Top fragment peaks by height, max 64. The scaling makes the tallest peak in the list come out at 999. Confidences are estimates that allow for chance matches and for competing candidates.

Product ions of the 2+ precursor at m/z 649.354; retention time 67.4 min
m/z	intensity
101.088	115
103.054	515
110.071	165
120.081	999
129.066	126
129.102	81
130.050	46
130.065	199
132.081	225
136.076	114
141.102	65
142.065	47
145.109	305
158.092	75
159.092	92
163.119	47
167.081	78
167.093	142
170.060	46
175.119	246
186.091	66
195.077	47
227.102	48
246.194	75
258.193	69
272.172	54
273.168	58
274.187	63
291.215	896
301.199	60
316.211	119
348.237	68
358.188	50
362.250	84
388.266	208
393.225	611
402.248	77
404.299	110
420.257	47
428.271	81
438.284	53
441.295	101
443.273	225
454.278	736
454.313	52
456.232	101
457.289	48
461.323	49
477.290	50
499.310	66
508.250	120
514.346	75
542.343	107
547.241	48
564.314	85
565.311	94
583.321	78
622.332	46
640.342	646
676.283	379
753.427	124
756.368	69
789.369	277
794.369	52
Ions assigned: {"120.081": "Imm-F", "145.109": "intact tag", "158.092": "y(1)-NH3", "175.119": "y(1)", "258.193": "b(1)", "393.225": "y(3)", "443.273": "b(3)", "508.250": "y(4)", "514.346": "a(4)", "542.343": "b(4)", "756.368": "y(6)"}
Proposed sequence: (itraq4)-IANVFTN(deam)AFR
Posterior probability: 99%
Modified residues: an iTRAQ 4-plex tag on the N-terminus and deamidation on N7
Formula: C57[13C]3H92N15[15N]O16
Bonds covered: 6 of 9
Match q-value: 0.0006
From protein: Myeloperoxidase (MPO, P05164)
Protein positions: 490-499

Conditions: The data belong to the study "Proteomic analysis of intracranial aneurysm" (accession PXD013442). Organism of origin: Homo sapiens. Experimental condition: material: brain vessel tissue; groups in itraq mix: control and three intracranial aneurysm subgroups (pooled). Protein digestion was performed with trypsin. The instrument was LTQ Orbitrap, and the fragmentation method was HCD.